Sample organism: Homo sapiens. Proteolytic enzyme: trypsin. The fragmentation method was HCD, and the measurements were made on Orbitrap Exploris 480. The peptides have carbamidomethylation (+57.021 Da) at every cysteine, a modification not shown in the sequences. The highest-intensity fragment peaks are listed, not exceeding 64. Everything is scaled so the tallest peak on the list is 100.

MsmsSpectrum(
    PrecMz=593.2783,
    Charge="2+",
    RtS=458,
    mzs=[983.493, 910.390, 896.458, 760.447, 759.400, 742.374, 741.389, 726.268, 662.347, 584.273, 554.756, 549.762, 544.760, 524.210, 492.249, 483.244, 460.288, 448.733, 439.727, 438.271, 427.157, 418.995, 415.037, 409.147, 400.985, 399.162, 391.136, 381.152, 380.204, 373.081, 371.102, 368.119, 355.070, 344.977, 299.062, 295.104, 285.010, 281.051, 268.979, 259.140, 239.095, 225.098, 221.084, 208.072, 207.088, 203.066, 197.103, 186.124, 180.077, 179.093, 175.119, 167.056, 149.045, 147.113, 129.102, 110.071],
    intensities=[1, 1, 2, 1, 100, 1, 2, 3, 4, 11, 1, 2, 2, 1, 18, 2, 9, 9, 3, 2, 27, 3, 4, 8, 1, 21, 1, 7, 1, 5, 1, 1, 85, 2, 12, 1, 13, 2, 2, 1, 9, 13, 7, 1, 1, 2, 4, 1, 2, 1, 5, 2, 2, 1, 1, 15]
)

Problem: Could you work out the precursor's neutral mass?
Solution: From (m/z − 1.00728) × 2 we get 1184.542 Da.

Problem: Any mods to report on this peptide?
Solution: Nope.

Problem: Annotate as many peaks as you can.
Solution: y1 +R (175.119); y4 +ALT (460.288); y6 +SD (662.347); y7 +P (759.400); y7²⁺ (380.204); y8 +H (896.458); y8²⁺ (448.733); y9 +S (983.493); y9²⁺ (492.249); y10²⁺ +D (549.762); b2 +SD (203.066); b4 +SH (427.157); b5 +P (524.210); b7 +SD (726.268); b9 +AL (910.390); y2-NH3 (259.140); y7-H2O (741.389); y7-NH3 (742.374); y8-H2O²⁺ (439.727); y9-H2O²⁺ (483.244); b4-H2O (409.147); a4 (399.162); p-H2O²⁺ (584.273); internal SH-CO (197.103); internal SH-H2O (207.088); internal SH (225.098); imm. H (110.071)

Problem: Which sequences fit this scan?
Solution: SDSHPSDALTR
How sure: 0.99
Other possibilities: none found